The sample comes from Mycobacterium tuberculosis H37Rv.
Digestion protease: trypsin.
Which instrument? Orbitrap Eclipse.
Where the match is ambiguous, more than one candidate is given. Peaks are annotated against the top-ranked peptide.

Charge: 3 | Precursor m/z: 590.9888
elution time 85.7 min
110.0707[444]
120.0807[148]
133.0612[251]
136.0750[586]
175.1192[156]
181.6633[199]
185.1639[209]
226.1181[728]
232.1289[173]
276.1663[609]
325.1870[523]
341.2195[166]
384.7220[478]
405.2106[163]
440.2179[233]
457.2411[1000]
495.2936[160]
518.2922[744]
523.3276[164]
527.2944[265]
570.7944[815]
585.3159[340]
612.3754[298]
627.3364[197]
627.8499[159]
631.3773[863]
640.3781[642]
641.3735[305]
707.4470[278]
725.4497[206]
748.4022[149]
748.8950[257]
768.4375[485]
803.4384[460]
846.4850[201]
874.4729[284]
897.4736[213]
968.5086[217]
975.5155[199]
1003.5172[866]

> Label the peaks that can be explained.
{"y1 +R": 175.1192, "y2 +T": 276.1663, "y3 +E": 405.2106, "y4 +L": 518.2922, "y5 +L": 631.3773, "y6 +H": 768.4375, "y6++": 384.7220, "y7 +E": 897.4736, "y8 +A": 968.5086, "b5": 527.2944, "b6 +L": 640.3781, "b7 +Y": 803.4384, "b8 +A": 874.4729, "b9 +E": 1003.5172, "b10++ +H": 570.7944, "b11++ +L": 627.3364, "b13++ +LE": 748.4022, "a8": 846.4850, "prec-NH3+++": 585.3159, "H immonium": 110.0707, "Y immonium": 136.0750}

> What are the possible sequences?
RIEAGLYAEHLLETR
Certainty: 0.99
Also possible: none found

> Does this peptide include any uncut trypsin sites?
Uncut after R1; total 1.

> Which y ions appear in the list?
y1, y2, y3, y4, y5, y6, y7 and y8.

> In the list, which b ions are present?
b5, b6, b7, b8, b9, b10, b11 and b13.

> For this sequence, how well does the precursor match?
The calculated m/z is 590.9881, so the error is +1.2 ppm.